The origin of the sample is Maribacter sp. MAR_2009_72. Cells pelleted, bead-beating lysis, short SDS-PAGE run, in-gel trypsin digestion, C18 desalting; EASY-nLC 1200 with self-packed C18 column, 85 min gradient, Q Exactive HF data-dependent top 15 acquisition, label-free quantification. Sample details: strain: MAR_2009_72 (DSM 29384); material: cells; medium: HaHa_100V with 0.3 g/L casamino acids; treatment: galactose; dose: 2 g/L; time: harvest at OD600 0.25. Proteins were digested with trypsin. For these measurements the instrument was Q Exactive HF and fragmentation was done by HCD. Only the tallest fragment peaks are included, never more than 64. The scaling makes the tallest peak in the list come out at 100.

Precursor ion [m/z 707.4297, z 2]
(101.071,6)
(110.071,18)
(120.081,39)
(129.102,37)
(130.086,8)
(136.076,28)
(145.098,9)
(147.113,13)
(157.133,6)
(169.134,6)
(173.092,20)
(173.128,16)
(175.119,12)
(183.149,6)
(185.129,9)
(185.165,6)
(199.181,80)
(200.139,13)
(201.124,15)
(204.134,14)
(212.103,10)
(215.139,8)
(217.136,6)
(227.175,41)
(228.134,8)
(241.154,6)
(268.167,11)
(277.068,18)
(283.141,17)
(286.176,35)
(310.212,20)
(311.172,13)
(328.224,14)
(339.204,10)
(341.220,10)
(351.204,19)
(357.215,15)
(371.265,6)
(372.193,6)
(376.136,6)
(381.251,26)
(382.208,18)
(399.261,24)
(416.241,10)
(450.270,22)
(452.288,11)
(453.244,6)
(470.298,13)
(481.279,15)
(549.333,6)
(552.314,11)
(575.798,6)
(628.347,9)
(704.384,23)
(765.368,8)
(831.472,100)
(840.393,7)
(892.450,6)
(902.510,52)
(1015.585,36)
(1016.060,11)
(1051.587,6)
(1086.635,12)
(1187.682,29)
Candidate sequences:
#1 LITALAPNAVVFGK	almost certain, 99%
Elemental formula: C67H112N16O17 | Theoretical neutral mass: 1412.8391 Da | Explained intensity: 71% | Bond coverage: 10 of 13 | Observed mass: 1412.845 Da
Annotation:
120.081  immonium F
129.102  y1-H2O
130.086  y1-NH3
145.098  int(TA-CO)
147.113  y1
157.133  int(AL-CO)
173.092  int(TA)
185.129  int(AL)
199.181  a2
204.134  y2
212.103  int(PN)
215.139  int(IT)
227.175  b2
268.167  int(ITA-H2O)
283.141  int(APN)
286.176  int(ITA)
310.212  b3-H2O
328.224  b3
351.204  y3
357.215  int(TALA)
371.265  a4
381.251  b4-H2O
382.208  int(PNAV)
399.261  b4
416.241  y8(2+)
450.270  y4
481.279  int(PNAVV)
549.333  y5
628.347  int(PNAVVF)
831.472  y8
902.510  y9
1015.585  y10
1086.635  y11
1187.682  y12